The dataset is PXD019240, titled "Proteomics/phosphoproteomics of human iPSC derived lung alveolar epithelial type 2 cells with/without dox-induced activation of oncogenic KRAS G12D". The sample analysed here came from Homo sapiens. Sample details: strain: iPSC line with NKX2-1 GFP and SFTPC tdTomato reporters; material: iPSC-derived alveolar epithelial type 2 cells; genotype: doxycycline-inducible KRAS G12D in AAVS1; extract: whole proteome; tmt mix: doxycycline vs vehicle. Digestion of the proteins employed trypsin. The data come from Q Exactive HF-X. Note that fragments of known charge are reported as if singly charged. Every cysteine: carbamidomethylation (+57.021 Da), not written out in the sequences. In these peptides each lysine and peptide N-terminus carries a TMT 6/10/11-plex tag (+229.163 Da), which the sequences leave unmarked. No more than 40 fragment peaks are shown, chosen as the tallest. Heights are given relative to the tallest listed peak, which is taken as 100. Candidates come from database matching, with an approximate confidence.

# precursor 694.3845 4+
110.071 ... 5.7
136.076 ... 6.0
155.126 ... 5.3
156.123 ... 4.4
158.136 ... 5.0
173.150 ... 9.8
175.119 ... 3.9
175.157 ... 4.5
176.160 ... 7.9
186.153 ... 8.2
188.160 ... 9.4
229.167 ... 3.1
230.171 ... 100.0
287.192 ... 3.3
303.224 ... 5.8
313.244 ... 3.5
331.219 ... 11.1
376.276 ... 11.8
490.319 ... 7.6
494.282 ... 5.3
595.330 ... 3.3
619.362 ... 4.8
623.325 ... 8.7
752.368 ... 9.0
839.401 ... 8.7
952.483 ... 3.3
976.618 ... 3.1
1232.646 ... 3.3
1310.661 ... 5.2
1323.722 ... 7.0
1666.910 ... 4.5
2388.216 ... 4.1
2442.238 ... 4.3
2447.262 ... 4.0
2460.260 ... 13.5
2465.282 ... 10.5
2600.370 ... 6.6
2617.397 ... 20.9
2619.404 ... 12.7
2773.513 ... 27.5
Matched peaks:
- Imm-Y, 136.076
- cleaved tag, 230.171
- a_1, 303.224
- b_1, 331.219
- y_1, 376.276
- y_2, 490.319
- b_2, 494.282
- a_3, 595.330
- y_3, 619.362
- b_3, 623.325
- b_4, 752.368
- b_5, 839.401
- b_6, 952.483
- y_4, 976.618
Potential peptides:
#1 TYEESIKGSCGQKENK (0.99)
Formula: C108[13C]16H204N26[15N]4O38S | Precursor error: -0.1 ppm | Intensity explained: 49% | Cleavages seen: 10 of 15 | Source protein: Sentrin-specific protease 6 (SENP6, Q9GZR1) | Position in protein: 598-613 | Protein's organism: Homo sapiens